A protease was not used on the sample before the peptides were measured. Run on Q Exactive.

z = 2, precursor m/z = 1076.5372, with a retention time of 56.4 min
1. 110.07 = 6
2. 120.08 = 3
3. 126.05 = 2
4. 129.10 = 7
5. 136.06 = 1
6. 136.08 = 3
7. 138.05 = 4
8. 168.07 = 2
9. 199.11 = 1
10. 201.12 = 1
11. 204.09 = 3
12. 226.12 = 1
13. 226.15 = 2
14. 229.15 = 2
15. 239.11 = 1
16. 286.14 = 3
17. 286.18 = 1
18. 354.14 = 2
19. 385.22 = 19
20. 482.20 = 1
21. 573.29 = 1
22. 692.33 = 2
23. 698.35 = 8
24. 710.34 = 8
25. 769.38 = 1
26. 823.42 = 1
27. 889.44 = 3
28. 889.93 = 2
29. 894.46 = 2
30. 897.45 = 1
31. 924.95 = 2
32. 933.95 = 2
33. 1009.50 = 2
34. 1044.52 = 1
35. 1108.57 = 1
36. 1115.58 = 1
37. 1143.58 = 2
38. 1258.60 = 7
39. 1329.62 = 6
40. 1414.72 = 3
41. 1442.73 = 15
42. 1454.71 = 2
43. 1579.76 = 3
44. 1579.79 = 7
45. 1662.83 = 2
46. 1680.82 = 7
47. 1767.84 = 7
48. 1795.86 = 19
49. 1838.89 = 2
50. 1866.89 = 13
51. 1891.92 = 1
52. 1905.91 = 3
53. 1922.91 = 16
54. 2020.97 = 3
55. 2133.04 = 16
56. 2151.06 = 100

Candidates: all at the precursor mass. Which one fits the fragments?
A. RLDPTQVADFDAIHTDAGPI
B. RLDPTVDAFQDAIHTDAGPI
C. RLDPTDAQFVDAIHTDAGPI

The answer is C, RLDPTDAQFVDAIHTDAGPI.

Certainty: 0.99
Peak annotations: {"b16+": 1795.86, "b3+": 385.22, "b13+": 1442.73, "b17+": 1866.89, "b6+": 698.35, "y7+": 710.34, "y17+": 1767.84, "b14+": 1579.79, "b15+": 1680.82, "b11+": 1258.60, "b12+": 1329.62, "H immonium": 110.07, "b16-H2O++": 889.44, "b18-H2O+": 1905.91, "b19+": 2020.97, "int VDA": 286.14, "F immonium": 120.08, "y2+": 229.15, "b10+": 1143.58, "y14+": 1454.71, "y9+": 894.46, "b17++": 933.95, "a17+": 1838.89, "b16-NH3++": 889.93, "y7-H2O+": 692.33, "y10+": 1009.50, "int HTD": 354.14, "b17-H2O++": 924.95, "b15-H2O+": 1662.83, "b8+": 897.45, "b9+": 1044.52, "y8+": 823.42, "int HT": 239.11, "y6+": 573.29, "y3+": 286.18, "int PT": 199.11, "b7+": 769.38, "a10+": 1115.58, "y11+": 1108.57, "int AGP": 226.12}